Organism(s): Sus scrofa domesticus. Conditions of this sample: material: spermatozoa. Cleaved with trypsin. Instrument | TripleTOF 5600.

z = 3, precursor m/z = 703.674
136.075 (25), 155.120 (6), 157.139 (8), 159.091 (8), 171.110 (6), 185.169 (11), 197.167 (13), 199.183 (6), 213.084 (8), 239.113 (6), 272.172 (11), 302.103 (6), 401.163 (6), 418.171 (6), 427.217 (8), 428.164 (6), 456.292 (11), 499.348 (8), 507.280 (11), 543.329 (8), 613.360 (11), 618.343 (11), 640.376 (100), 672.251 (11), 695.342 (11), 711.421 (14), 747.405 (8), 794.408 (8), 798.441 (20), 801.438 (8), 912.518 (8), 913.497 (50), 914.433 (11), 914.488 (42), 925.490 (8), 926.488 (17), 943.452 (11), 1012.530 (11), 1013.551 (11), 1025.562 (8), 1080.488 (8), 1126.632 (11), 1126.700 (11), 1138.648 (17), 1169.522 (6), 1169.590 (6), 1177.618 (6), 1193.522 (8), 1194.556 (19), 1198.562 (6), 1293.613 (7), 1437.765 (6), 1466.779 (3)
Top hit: SNC[+57.0215]FYPTLDVNSAPSLPAR (fairly confident, 90%)
Elemental formula: C92H141N25O30S
Intensity explained: 30%
Bond coverage: 6 of 18
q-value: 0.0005
Order taken from the database: S1-Y5, P6-N11, L16-R19
Ion assignments: 136.075 -> immonium Y, 427.217 -> internal PTLD, 456.292 -> y4, 543.329 -> y5, 640.376 -> y6, 672.251 -> b5, 711.421 -> y7, 798.441 -> y8, 1437.765 -> y14